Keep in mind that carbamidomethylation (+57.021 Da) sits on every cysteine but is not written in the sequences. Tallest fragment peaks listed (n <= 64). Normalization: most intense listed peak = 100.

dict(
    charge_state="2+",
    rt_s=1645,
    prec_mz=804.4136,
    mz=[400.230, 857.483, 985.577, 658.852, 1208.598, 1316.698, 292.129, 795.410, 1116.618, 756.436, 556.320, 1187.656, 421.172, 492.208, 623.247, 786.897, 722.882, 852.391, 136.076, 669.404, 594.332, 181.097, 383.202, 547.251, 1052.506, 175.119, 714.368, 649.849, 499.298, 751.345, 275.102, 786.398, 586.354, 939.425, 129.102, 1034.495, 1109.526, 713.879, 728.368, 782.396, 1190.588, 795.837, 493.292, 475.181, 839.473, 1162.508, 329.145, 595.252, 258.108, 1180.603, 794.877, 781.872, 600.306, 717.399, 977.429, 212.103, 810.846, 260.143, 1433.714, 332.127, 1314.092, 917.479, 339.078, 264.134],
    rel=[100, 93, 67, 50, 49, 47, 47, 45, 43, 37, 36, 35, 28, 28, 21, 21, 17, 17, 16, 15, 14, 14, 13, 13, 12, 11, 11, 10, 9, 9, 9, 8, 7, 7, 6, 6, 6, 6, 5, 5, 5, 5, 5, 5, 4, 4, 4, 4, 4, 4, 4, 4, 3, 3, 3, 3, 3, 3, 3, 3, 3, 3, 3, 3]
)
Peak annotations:
* 175.12 = y1
* 400.23 = y3
* 499.30 = y4
* 556.32 = y5
* 669.40 = y6
* 756.44 = y7
* 857.48 = y8
* 985.58 = y9
* 493.29 = y9^2
* 1116.62 = y10
* 1187.66 = y11
* 594.33 = y11^2
* 1316.70 = y12
* 658.85 = y12^2
* 722.88 = y13^2
* 292.13 = b2
* 421.17 = b3
* 492.21 = b4
* 623.25 = b5
* 751.35 = b6
* 852.39 = b7
* 939.43 = b8
* 1052.51 = b9
* 1109.53 = b10
* 1208.60 = b11
* 1433.71 = b13
* 383.20 = y3-NH3
* 839.47 = y8-H2O
* 649.85 = y12-H2O^2
* 713.88 = y13-H2O^2
* 714.37 = y13-NH3^2
* 275.10 = b2-NH3
* 475.18 = b4-NH3
* 1034.50 = b9-H2O
* 1190.59 = b11-H2O
* 264.13 = a2
* 595.25 = a5
* 1180.60 = a11
* 795.41 = prec-H2O^2
* 258.11 = internal QE
* 260.14 = internal MK
* 329.15 = internal QEA
* 332.13 = internal EAM
* 136.08 = imm(Y)
Assignment: YQEAMKTSLGVPQR
Reliability: secure, 99%
PTMs: none | Elemental formula: C69H114N20O22S | Theoretical neutral mass: 1606.8137 Da | Precursor error: -0.7 ppm | Intensity explained: 89% | Bond coverage: 12 of 13 | Measured neutral mass: 1606.813 Da | Order taken from the database: P12-Q13

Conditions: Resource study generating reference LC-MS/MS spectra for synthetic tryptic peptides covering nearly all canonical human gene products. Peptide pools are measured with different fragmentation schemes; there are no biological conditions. Conditions of this sample: run type: standard. These are HCD spectra. No biological sample was used; the peptides were synthesised.